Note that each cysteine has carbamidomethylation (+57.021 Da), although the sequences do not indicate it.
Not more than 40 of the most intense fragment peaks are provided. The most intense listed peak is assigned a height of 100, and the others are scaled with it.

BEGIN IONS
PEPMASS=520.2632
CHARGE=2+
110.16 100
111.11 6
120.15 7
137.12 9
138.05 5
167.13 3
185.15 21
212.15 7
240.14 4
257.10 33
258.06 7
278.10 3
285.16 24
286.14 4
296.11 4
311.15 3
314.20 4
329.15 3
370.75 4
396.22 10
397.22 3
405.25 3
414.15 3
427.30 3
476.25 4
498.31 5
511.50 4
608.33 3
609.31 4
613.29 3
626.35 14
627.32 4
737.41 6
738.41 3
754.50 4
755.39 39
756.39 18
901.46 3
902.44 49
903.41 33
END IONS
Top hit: HFEQAIER(+10.01) (confident)
Mods: a heavy SILAC label on R8
Mass error: -0.4 ppm
Cleavages seen: 7 of 7
Organism: Homo sapiens
Measured neutral mass: 1038.512 Da
Order taken from the database: none
Identified fragments: Imm-F at 120.15; y1-18 at 167.13; y1 at 185.15; a2 at 257.10; b2 at 285.16; y2-18 at 296.11; y2 at 314.20; b3-18 at 396.22; b3 at 414.15; y3 at 427.30; y4 at 498.31; y5-18 at 608.33; y5-17 at 609.31; b5 at 613.29; y5 at 626.35; y5 isotope at 627.32; y6-18 at 737.41; y6 at 755.39; y6 isotope at 756.39; y7 at 902.44; y7 isotope at 903.41

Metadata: Origin (species): Homo sapiens. The mass spectrometer was Orbitrap Fusion. Fragments were measured at unit resolution, so match them within 0.5 m/z.